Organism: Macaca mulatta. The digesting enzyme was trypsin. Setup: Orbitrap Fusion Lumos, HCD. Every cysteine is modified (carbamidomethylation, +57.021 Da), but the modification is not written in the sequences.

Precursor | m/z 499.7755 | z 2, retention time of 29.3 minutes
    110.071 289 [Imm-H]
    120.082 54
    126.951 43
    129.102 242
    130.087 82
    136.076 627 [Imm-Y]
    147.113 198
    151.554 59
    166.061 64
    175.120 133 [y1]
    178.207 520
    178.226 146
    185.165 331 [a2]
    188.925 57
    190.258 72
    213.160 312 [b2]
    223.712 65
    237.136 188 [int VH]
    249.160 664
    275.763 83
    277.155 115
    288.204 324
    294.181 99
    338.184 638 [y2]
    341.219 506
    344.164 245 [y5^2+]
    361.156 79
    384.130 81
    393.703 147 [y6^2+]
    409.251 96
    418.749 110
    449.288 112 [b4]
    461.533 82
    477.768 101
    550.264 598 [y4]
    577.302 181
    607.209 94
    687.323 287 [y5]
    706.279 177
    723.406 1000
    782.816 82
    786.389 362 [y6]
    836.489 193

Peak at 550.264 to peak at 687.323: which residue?
They sit 137.059 apart, and that matches histidine (H) (residue mass 137.059).

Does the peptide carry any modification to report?
Negative.

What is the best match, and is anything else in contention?
VIVHPDYR
P(correct): 0.99

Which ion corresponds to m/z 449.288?
Ion: b4. m/z: 449.288. Corresponds to the first 4 residues (VIVH), charge 1+.

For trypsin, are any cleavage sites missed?
None present.